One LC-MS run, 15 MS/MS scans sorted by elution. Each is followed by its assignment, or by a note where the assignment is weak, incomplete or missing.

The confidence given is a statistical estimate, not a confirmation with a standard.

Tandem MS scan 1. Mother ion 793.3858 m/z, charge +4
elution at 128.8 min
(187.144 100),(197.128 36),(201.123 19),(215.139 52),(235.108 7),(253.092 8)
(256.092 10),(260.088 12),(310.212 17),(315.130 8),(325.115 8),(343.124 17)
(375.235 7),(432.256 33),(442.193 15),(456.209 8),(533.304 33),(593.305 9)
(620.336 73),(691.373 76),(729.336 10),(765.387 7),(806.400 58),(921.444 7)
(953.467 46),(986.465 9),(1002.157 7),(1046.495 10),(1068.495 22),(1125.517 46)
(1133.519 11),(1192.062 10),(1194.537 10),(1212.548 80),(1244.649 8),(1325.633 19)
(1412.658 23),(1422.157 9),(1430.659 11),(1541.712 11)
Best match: LTLSDGTVYQHDGKLESISGDFDASTGSIR with an M+1 precursor - high, 95%
Elemental formula: C135H213N37O51
Calculated mass: 3168.5211 Da
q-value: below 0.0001
Protein: Multidrug resistance protein, AcrA/AcrE family (CT1288, Q8KCW9)
Position in protein: 250-279
Neutral mass: 3169.514 Da (M+1 peak)
Fragment ions: 375.24 y3; 432.26 y4; 533.30 y5; 620.34 y6; 691.37 y7; 806.40 y8; 953.47 y9; 1068.50 y10; 1125.52 y11; 1212.55 y12; 1325.63 y13; 1412.66 y14; 1541.71 y15; 1046.50 y20++; 1192.06 y22++; 215.14 b2; 1194.54 y12-H2O; 197.13 b2-H2O; 310.21 b3-H2O; 187.14 a2; 201.12 int(LS); 253.09 int(HD); 260.09 int(SDG)

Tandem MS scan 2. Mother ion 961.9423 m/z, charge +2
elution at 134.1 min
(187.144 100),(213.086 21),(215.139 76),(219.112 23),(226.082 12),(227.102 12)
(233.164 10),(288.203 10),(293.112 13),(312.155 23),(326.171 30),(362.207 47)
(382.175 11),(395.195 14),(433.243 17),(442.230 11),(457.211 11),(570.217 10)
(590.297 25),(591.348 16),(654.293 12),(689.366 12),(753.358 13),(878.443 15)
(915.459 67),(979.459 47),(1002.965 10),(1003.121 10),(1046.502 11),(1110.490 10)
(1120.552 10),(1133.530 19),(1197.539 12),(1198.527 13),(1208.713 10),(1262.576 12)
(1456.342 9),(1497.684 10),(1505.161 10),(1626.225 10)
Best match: TIFAYESMPEVMQM[+15.9949]TK with an M+1 precursor - high, 95%
Elemental formula: C84H132N18O27S3
Calculated mass: 1920.8671 Da
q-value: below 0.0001
Protein: magnesium chelatase (CT1955, H2VFJ5)
Position in protein: 112-127
Neutral mass: 1921.870 Da (M+1 peak)
Fragment ions: 395.20 y3; 654.29 y5; 753.36 y6; 979.46 y8; 1110.49 y9; 1197.54 y10; 215.14 b2; 362.21 b3; 433.24 b4; 590.30 y5-CH4SO; 689.37 y6-CH4SO; 915.46 y8-CH4SO; 1046.50 y9-CH4SO; 1133.53 y10-CH4SO; 1262.58 y11-CH4SO; 187.14 a2; 219.11 int(FA); 227.10 int(PE); 293.11 int(YE); 326.17 int(PEV); 382.18 int(FAY); 457.21 int(MPEV)

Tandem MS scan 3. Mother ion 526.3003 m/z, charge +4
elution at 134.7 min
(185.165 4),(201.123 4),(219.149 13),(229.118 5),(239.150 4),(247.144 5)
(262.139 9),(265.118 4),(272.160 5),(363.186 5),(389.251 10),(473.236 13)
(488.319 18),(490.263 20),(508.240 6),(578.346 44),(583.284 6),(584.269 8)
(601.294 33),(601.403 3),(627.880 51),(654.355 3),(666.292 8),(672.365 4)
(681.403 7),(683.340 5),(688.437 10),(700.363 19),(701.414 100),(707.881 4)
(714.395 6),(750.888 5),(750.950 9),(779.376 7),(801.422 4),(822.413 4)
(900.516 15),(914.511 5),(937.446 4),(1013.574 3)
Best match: KAGTDQVFVVRPDSIVTLR with an M+1 precursor - very high, 99%
Elemental formula: C93H157N27O28
Calculated mass: 2100.1691 Da
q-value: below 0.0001
Protein: Multidrug resistance protein MdtA-like C-terminal permuted SH3 domain-containing protein (CT2048, Q8KAV3)
Position in protein: 100-118
Neutral mass: 2101.172 Da (M+1 peak)
Fragment ions: 389.25 y3; 488.32 y4; 601.40 y5; 688.44 y6; 900.52 y8; 578.35 y10++; 627.88 y11++; 701.41 y12++; 750.95 y13++; 473.24 b5; 601.29 b6; 700.36 b7; 750.89 b14++; 239.15 b3-H2O; 583.28 b6-H2O; 584.27 b6-NH3; 683.34 b7-NH3; 672.37 a7; 201.12 int(SI); 219.15 int(VF-CO); 247.14 int(VF)

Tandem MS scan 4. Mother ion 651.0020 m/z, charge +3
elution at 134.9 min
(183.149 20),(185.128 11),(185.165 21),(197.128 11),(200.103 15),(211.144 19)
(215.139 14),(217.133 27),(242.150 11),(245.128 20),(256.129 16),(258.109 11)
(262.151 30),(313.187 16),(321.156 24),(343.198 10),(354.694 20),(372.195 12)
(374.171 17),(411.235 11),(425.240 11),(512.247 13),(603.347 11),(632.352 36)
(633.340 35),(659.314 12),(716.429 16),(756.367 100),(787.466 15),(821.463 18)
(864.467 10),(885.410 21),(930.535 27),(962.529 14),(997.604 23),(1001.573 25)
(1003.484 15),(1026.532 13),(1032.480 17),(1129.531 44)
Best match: KSAGHVQLPFEPFSYSR with an M+1 precursor - very high, 99%
Elemental formula: C90H132N24O25
Calculated mass: 1948.9795 Da
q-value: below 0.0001
Protein: 4-hydroxy-3-methylbut-2-en-1-yl diphosphate synthase (flavodoxin) (ispG, Q8KG23)
Position in protein: 378-394
Neutral mass: 1949.984 Da (M+1 peak)
Fragment ions: 262.15 y2; 512.25 y4; 659.31 y5; 756.37 y6; 885.41 y7; 1032.48 y8; 1129.53 y9; 354.69 b7++; 821.46 b8; 411.24 b8++; 321.16 y5-H2O++; 183.15 int(LP-CO); 211.14 int(LP); 217.13 int(PF-CO); 242.15 int(QL); 245.13 int(PF); 374.17 int(PFE)

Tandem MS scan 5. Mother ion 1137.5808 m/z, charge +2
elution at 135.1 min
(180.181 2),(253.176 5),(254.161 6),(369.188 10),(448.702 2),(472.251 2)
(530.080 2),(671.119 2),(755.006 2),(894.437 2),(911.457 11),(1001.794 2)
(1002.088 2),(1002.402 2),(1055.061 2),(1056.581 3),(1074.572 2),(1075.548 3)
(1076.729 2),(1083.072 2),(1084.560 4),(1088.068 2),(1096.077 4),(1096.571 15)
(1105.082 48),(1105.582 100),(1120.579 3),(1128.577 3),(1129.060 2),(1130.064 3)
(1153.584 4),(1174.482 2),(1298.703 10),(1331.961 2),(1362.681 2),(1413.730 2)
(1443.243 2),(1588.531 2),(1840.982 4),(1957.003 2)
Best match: RPDLNSIDLEGATQM[+15.9949]VIGTAR with an M+1 precursor - low, 60%
Neutral mass: 2273.147 Da (M+1 peak)
Fragment ions: 1120.58 y11; 254.16 b2; 369.19 b3; 911.46 b8; 1153.58 b10; 1056.58 y11-CH4SO; 1298.70 y13-CH4SO; 1413.73 y14-CH4SO; 1840.98 y18-CH4SO; 894.44 b8-NH3; 1105.08 precursor-CH4SO++; 1128.58 precursor-NH3++; 1105.58 precursor-CH4SO++ iso1

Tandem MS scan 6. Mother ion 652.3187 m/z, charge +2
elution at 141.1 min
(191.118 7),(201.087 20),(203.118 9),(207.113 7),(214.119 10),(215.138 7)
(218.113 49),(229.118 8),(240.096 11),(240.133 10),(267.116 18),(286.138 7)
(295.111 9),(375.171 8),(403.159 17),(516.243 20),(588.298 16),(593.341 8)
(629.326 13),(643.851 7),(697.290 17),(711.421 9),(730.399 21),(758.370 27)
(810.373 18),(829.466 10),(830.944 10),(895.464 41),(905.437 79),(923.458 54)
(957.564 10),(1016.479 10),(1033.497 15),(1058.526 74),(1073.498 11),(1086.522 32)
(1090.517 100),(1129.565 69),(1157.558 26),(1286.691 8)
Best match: GGVGQFEILYAQ with a sodium ion in place of a proton (+21.982 Da) (unlocalised) - high, 90%
Protein: Bacteriochlorophyll a protein (fmoA, Q46393)
Position in protein: 355-366
Neutral mass: 1302.623 Da
Fragment ions: 218.11 y2; 758.37 y6; 905.44 y7; 1033.50 y8; 1090.52 y9; 214.12 b3; 697.29 b7; 810.37 b8; 923.46 b9; 1086.52 b10; 1157.56 b11; 201.09 y2-NH3; 1073.50 y9-NH3; 895.46 a9; 1058.53 a10; 1129.57 a11

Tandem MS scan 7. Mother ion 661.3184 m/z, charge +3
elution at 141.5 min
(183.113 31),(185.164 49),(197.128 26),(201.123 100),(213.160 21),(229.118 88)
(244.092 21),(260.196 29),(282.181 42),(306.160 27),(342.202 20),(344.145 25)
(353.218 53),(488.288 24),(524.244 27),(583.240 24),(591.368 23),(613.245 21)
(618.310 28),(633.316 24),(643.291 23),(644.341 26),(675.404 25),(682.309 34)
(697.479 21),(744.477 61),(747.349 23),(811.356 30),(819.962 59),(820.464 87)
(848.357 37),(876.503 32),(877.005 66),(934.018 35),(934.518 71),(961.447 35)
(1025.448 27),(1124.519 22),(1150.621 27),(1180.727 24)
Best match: GLTEDDLLVDVEVM[+15.9949]DSSK with an M+1 precursor - high, 85%
Elemental formula: C82H137N19O35S
Calculated mass: 1979.9245 Da
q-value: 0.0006
Protein: DsrF protein (dsrF, Q8KE36)
Position in protein: 93-110
Neutral mass: 1980.933 Da (M+1 peak)
Fragment ions: 583.24 y5; 682.31 y6; 811.36 y7; 1025.45 y9; 1124.52 y10; 618.31 y6-CH4SO; 747.35 y7-CH4SO; 961.45 y9-CH4SO; 613.25 b6-H2O

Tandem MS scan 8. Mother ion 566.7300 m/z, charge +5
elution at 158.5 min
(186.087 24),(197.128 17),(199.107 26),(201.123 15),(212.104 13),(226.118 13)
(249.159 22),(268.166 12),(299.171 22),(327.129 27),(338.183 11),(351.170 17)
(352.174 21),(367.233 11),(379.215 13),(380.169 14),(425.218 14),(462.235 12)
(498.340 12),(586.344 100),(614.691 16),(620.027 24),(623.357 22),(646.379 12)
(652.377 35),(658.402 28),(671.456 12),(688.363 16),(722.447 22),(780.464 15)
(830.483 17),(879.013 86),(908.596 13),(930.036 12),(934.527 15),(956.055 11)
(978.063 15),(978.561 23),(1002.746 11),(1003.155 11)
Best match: ANIYIVTVPTPTDKHNRPVLTPLIR with an M+1 precursor - high, 90%
Elemental formula: C129H214N36O35
Calculated mass: 2827.6072 Da
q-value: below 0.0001
Protein: UDP-glucose/GDP-mannose dehydrogenase family protein (CT0227, Q8KFU4)
Position in protein: 86-110
Neutral mass: 2828.614 Da (M+1 peak)
Fragment ions: 498.34 y4; 908.60 y8; 658.40 y11++; 722.45 y12++; 830.48 y14++; 879.01 y15++; 586.34 y15+++; 620.03 y16+++; 978.06 y17++; 652.38 y17+++; 186.09 b2; 299.17 b3; 462.24 b4; 197.13 int(VP); 199.11 int(PT); 201.12 int(VT); 978.56 y17++ iso1

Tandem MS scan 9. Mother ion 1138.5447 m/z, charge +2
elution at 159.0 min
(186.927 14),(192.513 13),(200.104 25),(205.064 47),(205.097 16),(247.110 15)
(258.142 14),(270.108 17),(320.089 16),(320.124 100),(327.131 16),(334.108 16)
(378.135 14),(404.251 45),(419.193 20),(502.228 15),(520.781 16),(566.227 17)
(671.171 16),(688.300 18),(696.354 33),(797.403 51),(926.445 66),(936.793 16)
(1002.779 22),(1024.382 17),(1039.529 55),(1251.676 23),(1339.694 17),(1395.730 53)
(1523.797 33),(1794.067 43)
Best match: DGFVM[+15.9949]GEGAGSLVIETYESAVK with an M+1 precursor - very high, 99%
Elemental formula: C99H155N23O36S
Calculated mass: 2274.0726 Da
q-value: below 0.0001
Protein: 3-oxoacyl-[acyl-carrier-protein] synthase 2 (fabF, Q8KAN8)
Position in protein: 226-247
Neutral mass: 2275.075 Da (M+1 peak)
Fragment ions: 404.25 y4; 696.35 y6; 797.40 y7; 926.45 y8; 1039.53 y9; 1251.68 y11; 1395.73 y13; 1523.80 y15; 320.12 b3; 419.19 b4; 566.23 b5; 502.23 b5-CH4SO; 205.06 int(M[+15.9949]G); 205.10 int(GF); 247.11 int(VM[+15.9949]); 258.14 int(GSL); 334.11 int(M[+15.9949]GE)

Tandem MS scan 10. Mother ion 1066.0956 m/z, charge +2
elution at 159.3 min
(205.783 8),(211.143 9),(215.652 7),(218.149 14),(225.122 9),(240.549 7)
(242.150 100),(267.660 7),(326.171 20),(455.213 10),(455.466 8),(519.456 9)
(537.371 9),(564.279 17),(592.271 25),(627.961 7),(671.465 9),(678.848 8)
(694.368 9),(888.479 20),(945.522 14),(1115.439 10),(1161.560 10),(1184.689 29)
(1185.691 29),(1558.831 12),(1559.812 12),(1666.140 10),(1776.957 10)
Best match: IQIPLDEHPTIEQLTALAK with an M+1 precursor - low, 60%
Neutral mass: 2130.177 Da (M+1 peak)
Fragment ions: 218.15 y2; 1184.69 y11; 888.48 y16++; 242.15 b2; 225.12 b2-NH3; 564.28 b10-NH3++; 211.14 int(IP); 326.17 int(PLD); 455.21 int(PLDE); 592.27 int(PLDEH); 1185.69 y11 iso1

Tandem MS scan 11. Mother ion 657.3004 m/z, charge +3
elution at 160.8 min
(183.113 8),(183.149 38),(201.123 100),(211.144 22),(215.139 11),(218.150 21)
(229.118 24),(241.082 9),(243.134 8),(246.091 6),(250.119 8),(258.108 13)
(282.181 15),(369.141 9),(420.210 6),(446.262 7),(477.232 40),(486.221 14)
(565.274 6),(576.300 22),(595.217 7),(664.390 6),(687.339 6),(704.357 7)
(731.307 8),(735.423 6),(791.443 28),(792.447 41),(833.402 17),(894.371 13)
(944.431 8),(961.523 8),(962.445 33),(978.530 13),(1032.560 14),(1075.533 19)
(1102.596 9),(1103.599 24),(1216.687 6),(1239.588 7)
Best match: DIADAMNYIEEQVGSDAK with an M+1 precursor - very high, 99%
Elemental formula: C82H129N21O33S
Calculated mass: 1967.8782 Da
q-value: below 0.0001
Protein: Cell division protein FtsZ (ftsZ, Q8KGD8)
Position in protein: 279-296
Neutral mass: 1968.879 Da (M+1 peak)
Fragment ions: 218.15 y2; 420.21 y4; 477.23 y5; 576.30 y6; 704.36 y7; 833.40 y8; 962.45 y9; 1075.53 y10; 229.12 b2; 486.22 b5; 731.31 b7; 894.37 b8; 687.34 y7-NH3; 944.43 y9-H2O; 201.12 a2; 215.14 int(IE-CO); 243.13 int(IE); 246.09 int(MN); 258.11 int(EQ)

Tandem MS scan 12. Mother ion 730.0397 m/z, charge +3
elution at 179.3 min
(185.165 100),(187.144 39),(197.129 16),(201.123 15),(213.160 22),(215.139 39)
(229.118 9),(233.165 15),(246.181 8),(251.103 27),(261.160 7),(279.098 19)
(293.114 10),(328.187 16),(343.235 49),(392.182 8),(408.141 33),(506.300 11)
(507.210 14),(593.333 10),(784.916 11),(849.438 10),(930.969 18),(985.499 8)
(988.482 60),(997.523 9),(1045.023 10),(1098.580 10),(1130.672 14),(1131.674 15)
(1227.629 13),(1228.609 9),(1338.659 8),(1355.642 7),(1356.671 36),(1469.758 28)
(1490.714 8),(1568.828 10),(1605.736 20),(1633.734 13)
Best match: VIDYEVIEELEQLSYPVK and a sodium ion in place of a proton (+21.982 Da), position not fixed by the fragments - high, 90%
Protein: Ribulose bisphosphate carboxylase-like protein (CT1772, Q8KBL4)
Position in protein: 67-84
Neutral mass: 2187.097 Da
Fragment ions: 246.18 y2; 343.24 y3; 506.30 y4; 593.33 y5; 985.50 y8; 1098.58 y9; 1227.63 y10; 1356.67 y11; 1469.76 y12; 1568.83 y13; 784.92 y13++; 849.44 y14++; 930.97 y15++; 988.48 y16++; 1045.02 y17++; 213.16 b2; 328.19 b3; 1338.66 y11-H2O; 185.17 a2; 197.13 int(PV); 201.12 int(LS); 229.12 int(ID); 251.10 int(SY); 279.10 int(DY); 293.11 int(YE); 392.18 int(IDY); 408.14 int(DYE); 507.21 int(DYEV)

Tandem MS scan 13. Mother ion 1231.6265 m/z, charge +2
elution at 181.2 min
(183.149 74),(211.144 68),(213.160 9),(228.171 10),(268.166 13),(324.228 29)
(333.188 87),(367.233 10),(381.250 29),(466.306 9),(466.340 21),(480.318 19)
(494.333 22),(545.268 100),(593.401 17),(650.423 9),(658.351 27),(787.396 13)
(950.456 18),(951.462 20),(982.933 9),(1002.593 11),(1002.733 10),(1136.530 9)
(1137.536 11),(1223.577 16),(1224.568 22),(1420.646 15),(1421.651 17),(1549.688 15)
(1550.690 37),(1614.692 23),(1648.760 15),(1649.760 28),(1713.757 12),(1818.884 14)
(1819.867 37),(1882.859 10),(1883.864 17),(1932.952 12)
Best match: VGVPILGLVENM[+15.9949]SWYELPDGTR with an M+1 precursor - low, 55%; VGVPILGLVEN[+0.9840]M[+15.9949]SWYELPDGTR - very low, 35%
Either deamidation, or the instrument picked a heavier isotope.
Protein: Iron-sulfur cluster carrier protein (CT1785, Q8KBK2)
Position in protein: 280-301
Neutral mass: 2461.238 Da (M+1 peak)
Fragment ions for the first candidate: 333.19 y3; 545.27 y5; 658.35 y6; 787.40 y7; 950.46 y8; 1136.53 y9; 1223.58 y10; 1882.86 y16; 466.31 b5; 1420.65 y12-CH4SO; 1549.69 y13-CH4SO; 1648.76 y14-CH4SO; 228.17 a3; 324.23 int(PIL); 367.23 int(GVPI); 381.25 int(PILG); 494.33 int(PILGL); 593.40 int(PILGLV); 951.46 y8 iso1; 1137.54 y9 iso1; 1421.65 y12-CH4SO iso1; 1550.69 y13-CH4SO iso1; 1649.76 y14-CH4SO iso1; 1883.86 y16 iso1

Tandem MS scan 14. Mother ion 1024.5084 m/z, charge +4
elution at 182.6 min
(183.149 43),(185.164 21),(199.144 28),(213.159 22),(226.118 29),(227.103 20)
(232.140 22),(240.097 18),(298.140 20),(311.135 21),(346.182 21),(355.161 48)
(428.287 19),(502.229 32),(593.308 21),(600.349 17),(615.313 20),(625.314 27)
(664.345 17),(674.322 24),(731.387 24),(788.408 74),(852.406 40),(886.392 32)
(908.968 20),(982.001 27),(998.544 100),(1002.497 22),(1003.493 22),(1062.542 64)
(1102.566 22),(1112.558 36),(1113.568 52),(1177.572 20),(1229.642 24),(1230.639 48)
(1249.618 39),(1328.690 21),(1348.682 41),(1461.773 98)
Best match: YLDIDHEIIHVIPQEFIVDDQDGVLDPIGMAGTIM[+15.9949]R with an M+1 precursor - low, 50%; YLDIDHEIIHVIPQEFIVDDQ[+0.9840]DGVLDPIGMAGTIM[+15.9949]R - very low, 30%; YLDIDHEIIHVIPQ[+0.9840]EFIVDDQDGVLDPIGMAGTIM[+15.9949]R - very low, 10%
Either deamidation, or the instrument picked a heavier isotope.
Protein: Cell division protein FtsA (ftsA, Q8KGD7)
Position in protein: 126-161
Neutral mass: 4094.004 Da (M+1 peak)
Fragment ions for the first candidate: 593.31 y5; 664.35 y6; 852.41 y8; 1062.54 y10; 1177.57 y11; 886.39 b7; 1112.56 b9; 1249.62 b10; 625.31 b10++; 1348.68 b11; 1461.77 b12; 731.39 b12++; 982.00 b16++; 600.35 y6-CH4SO; 788.41 y8-CH4SO; 998.54 y10-CH4SO; 1113.57 y11-CH4SO; 355.16 int(PQE); 502.23 int(PQEF); 615.31 int(PQEFI)

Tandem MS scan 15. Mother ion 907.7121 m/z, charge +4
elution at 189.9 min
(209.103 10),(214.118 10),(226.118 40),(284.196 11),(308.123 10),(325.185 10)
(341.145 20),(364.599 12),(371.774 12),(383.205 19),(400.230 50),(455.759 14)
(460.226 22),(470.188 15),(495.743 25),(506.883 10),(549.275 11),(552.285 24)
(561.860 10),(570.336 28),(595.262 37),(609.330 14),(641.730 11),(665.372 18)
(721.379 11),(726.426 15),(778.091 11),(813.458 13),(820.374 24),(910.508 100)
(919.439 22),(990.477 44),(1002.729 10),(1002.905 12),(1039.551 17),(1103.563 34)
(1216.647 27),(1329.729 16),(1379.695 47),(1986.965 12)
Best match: HAAWEPQVAILLQVAQDTFEPQDEPSGVGLPGAR with an M+1 precursor - high, 90%
Elemental formula: C162H248N44O51
Calculated mass: 3625.8165 Da
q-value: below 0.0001
Protein: Uncharacterized protein (CT0912, Q8KDY2)
Position in protein: 211-244
Neutral mass: 3626.819 Da (M+1 peak)
Fragment ions: 400.23 y4; 570.34 y6; 726.43 y8; 813.46 y9; 910.51 y10; 455.76 y10++; 1039.55 y11; 1379.70 y14; 209.10 b2; 595.26 b5; 820.37 b7; 919.44 b8; 460.23 b8++; 990.48 b9; 495.74 b9++; 1103.56 b10; 552.29 b10++; 1216.65 b11; 1329.73 b12; 665.37 b12++; 383.21 y4-NH3; 214.12 int(GVG); 226.12 int(PQ); 284.20 int(VAI); 325.19 int(PQV); 341.15 int(PQD); 470.19 int(EPQD)

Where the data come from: The biological material was derived from Chlorobaculum tepidum TLS. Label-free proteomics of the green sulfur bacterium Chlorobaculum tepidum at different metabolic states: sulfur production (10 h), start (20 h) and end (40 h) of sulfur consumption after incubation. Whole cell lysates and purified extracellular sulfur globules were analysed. The sample: material: whole cell lysate; time: 20 hours post incubation. The peptides result from digestion with trypsin. Spectra were acquired by HCD fragmentation.